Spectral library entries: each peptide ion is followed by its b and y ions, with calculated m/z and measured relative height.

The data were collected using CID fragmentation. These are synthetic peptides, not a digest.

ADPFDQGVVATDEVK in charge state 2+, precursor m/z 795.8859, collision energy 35
702.854	100 (y13^2)
761.404	17 (y7)
662.336	16 (y6)
917.494	11 (y9)
830.368	11 (b8)
929.436	10 (b9)
674.278	8 (b6)
1045.552	6 (y10)
591.298	6 (y5)
1160.579	6 (y11)
1000.473	4 (b10)
490.251	3 (y4)
546.219	3 (b5)
860.472	3 (y8)
1101.521	3 (b11)
731.299	2 (b7)
1444.659	2 (b14)
431.193	1 (b4)
760.367	1 (y14^2)
375.224	1 (y3)
1345.591	1 (b13)
1307.648	1 (y12)
1216.548	1 (b12)
1404.701	1 (y13)
654.328	1 (y12^2)
246.181	1 (y2)
284.124	1 (b3)
523.280	1 (y10^2)
459.251	1 (y9^2)
580.793	1 (y11^2)
381.206	1 (y7^2)

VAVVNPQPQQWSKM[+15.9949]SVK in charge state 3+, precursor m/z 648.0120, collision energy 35
730.372	100 (y12^2)
836.927	83 (y14^2)
787.393	77 (y13^2)
886.462	75 (y15^2)
921.980	12 (y16^2)
270.181	9 (b3)
483.293	9 (b5)
617.816	6 (y10^2)
369.250	4 (b4)
681.845	2 (y11^2)
805.411	1 (b14^2)
805.457	1 (b8)
708.404	1 (b7)
580.345	1 (b6)
441.231	1 (y7^2)
505.260	1 (y8^2)
898.462	1 (b16^2)
569.290	1 (y9^2)
608.344	1 (y5)
695.376	1 (y6)
348.191	1 (y6^2)
1234.625	1 (y10)
480.249	1 (y4)
1061.574	1 (b10)
333.213	1 (y3)
848.927	1 (b15^2)
933.515	1 (b9)
1137.572	1 (y9)
246.181	1 (y2)

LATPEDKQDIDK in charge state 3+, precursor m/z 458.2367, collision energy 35
594.791	100 (y10^2)
544.267	63 (y9^2)
630.309	41 (y11^2)
431.219	29 (y7^2)
185.128	15 (b2)
286.176	8 (b3)
375.224	7 (y3)
613.799	6 (b11^2)
373.706	6 (y6^2)
495.741	5 (y8^2)
512.271	4 (b5)
309.658	4 (y5^2)
618.309	3 (y5)
147.113	2 (y1)
499.743	2 (b9^2)
442.230	2 (b8^2)
262.140	1 (y2)
556.285	1 (b10^2)
746.404	1 (y6)
627.298	1 (b6)
245.629	1 (y4^2)
861.431	1 (y7)
755.393	1 (b7)
378.200	1 (b7^2)
383.229	1 (b4)
990.474	1 (y8)
1087.527	1 (y9)
188.116	1 (y3^2)

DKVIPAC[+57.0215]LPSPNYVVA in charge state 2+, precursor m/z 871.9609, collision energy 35
827.437	100 (b15^2)
777.903	78 (b14^2)
1287.640	59 (y12)
456.282	32 (b4)
897.486	24 (b8)
846.436	21 (y8)
784.402	13 (b7)
728.369	10 (b13^2)
959.520	9 (y9)
1081.571	9 (b10)
662.351	5 (y6)
1455.730	5 (b13)
1554.798	4 (b14)
1119.550	3 (y10)
624.372	2 (b6)
994.539	2 (b9)
1400.724	2 (y13)
1292.667	2 (b12)
343.198	2 (b3)
814.447	2 (y15^2)
749.383	1 (y7)
1499.793	1 (y14)
1190.587	1 (y11)
541.289	1 (b10^2)
553.334	1 (b5)
288.192	1 (y3)
451.255	1 (y4)
565.298	1 (y5)
1178.624	1 (b11)
449.247	1 (b8^2)
244.129	1 (b2)
646.837	1 (b12^2)

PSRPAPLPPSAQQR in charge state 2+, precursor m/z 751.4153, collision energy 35
1161.637	100 (y11)
719.420	71 (b7)
783.411	44 (y7)
993.548	29 (y9)
341.193	25 (b3)
659.373	14 (y12^2)
1327.712	11 (b13)
686.358	8 (y6)
664.359	8 (b13^2)
1199.653	7 (b12)
1071.595	6 (b11)
509.283	6 (b5)
392.209	6 (y7^2)
1064.585	4 (y10)
816.473	4 (b8)
600.330	4 (b12^2)
502.273	3 (y4)
1000.557	3 (b10)
581.322	3 (y11^2)
589.305	2 (y5)
500.782	2 (b10^2)
536.301	2 (b11^2)
431.236	2 (y3)
606.336	2 (b6)
896.495	2 (y8)
532.796	2 (y10^2)
360.214	1 (b7^2)
303.178	1 (y2)
438.246	1 (b4)
457.266	1 (b9^2)
497.277	1 (y9^2)
913.525	1 (b9)
1404.771	1 (y13)
1317.739	1 (y12)

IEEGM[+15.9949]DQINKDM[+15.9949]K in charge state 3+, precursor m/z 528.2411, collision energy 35
670.795	100 (y11^2)
735.316	34 (y12^2)
606.273	15 (y10^2)
243.134	12 (b2)
645.288	10 (b11^2)
294.148	6 (y2)
446.731	2 (y7^2)
372.177	2 (b3)
691.260	1 (b6)
504.245	1 (y8^2)
651.313	1 (y5)
409.175	1 (y3)
577.763	1 (y9^2)
892.456	1 (y7)
819.319	1 (b7)
932.403	1 (b8)
382.702	1 (y6^2)
576.233	1 (b5)
429.198	1 (b4)
326.160	1 (y5^2)
764.397	1 (y6)
537.270	1 (y4)
1046.446	1 (b9)
1007.483	1 (y8)
205.091	1 (y3^2)
1289.568	1 (b11)

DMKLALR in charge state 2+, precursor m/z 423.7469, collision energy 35
366.233	100 (y6^2)
472.324	52 (y4)
300.713	25 (y5^2)
600.419	22 (y5)
359.240	22 (y3)
488.254	8 (b4)
288.203	3 (y2)
175.119	3 (y1)
375.170	2 (b3)
247.075	2 (b2)
672.375	2 (b6)
559.291	1 (b5)
731.460	1 (y6)
280.149	1 (b5^2)

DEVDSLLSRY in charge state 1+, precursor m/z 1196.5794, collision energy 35
738.414	100 (y6)
1081.552	63 (y9)
952.510	24 (y8)
1015.505	13 (b9)
853.441	3 (y7)
651.382	2 (y5)
425.214	2 (y3)
659.288	2 (b6)
772.372	2 (b7)
546.204	1 (b5)
538.298	1 (y4)
344.145	1 (b3)
859.404	1 (b8)
459.172	1 (b4)
338.182	1 (y2)

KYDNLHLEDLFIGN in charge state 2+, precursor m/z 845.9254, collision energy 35
779.899	100 (b13^2)
751.388	98 (b12^2)
694.846	70 (b11^2)
771.378	38 (b6)
1388.684	28 (b11)
1241.616	27 (b10)
884.462	25 (b7)
1128.532	21 (b9)
1013.505	19 (b8)
1057.531	14 (y9)
621.312	13 (b10^2)
634.320	12 (b5)
920.472	10 (y8)
450.235	9 (y4)
564.770	8 (b9^2)
807.388	8 (y7)
678.346	7 (y6)
303.166	7 (y3)
563.319	6 (y5)
781.878	5 (y13^2)
1284.658	5 (y11)
407.193	5 (b3)
1501.769	3 (b12)
1170.615	2 (y10)
1562.749	2 (y13)
1399.685	2 (y12)
521.235	2 (b4)
292.166	1 (b2)
507.256	1 (b8^2)
1558.790	1 (b13)
642.833	1 (y11^2)
529.269	1 (y9^2)
442.735	1 (b7^2)

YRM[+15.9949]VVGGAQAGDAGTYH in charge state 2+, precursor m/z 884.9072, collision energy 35
1221.568	100 (b12)
548.246	84 (y5)
1613.738	45 (b16)
1104.470	36 (y12)
720.295	32 (y7)
665.344	29 (b5)
791.332	24 (y8)
1049.520	21 (b10)
978.483	20 (b9)
319.140	15 (y2)
1292.605	14 (b13)
850.424	14 (b8)
1203.539	13 (y13)
1450.674	13 (b15)
477.209	12 (y4)
807.372	11 (b16^2)
663.273	10 (y6)
1047.449	8 (y11)
1106.541	7 (b11)
566.276	6 (b4)
779.387	6 (b7)
1349.627	6 (b14)
722.365	6 (b6)
990.428	6 (y10)
420.188	5 (y3)
725.325	3 (y15^2)
725.841	3 (b15^2)
1302.607	3 (y14)
525.263	3 (b10^2)
320.172	3 (b2)
919.390	2 (y9)
1449.643	2 (y15)
803.376	2 (y16^2)
675.317	2 (b14^2)
611.288	2 (b12^2)
467.207	1 (b3)
396.170	1 (y8^2)
646.806	1 (b13^2)
460.199	1 (y9^2)
602.273	1 (y13^2)
651.807	1 (y14^2)
552.739	1 (y12^2)

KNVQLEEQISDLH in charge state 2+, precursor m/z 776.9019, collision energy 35
1397.727	100 (b12)
1284.643	85 (b11)
1083.532	74 (y9)
970.448	62 (y8)
841.405	58 (y7)
841.441	58 (b7)
1082.584	47 (b9)
712.362	44 (y6)
712.399	44 (b6)
471.220	36 (y4)
269.161	33 (y2)
1310.659	28 (y11)
1424.702	28 (y12)
584.304	26 (y5)
969.500	21 (b8)
1211.590	20 (y10)
583.356	18 (b5)
1169.616	12 (b10)
342.214	10 (b3)
384.188	9 (y3)
642.825	9 (b11^2)
585.312	7 (b10^2)
470.272	6 (b4)
541.796	5 (b9^2)
542.269	5 (y9^2)
243.145	3 (b2)
699.367	2 (b12^2)
606.299	2 (y10^2)
485.254	2 (b8^2)
655.833	1 (y11^2)
421.206	1 (y7^2)
421.224	1 (b7^2)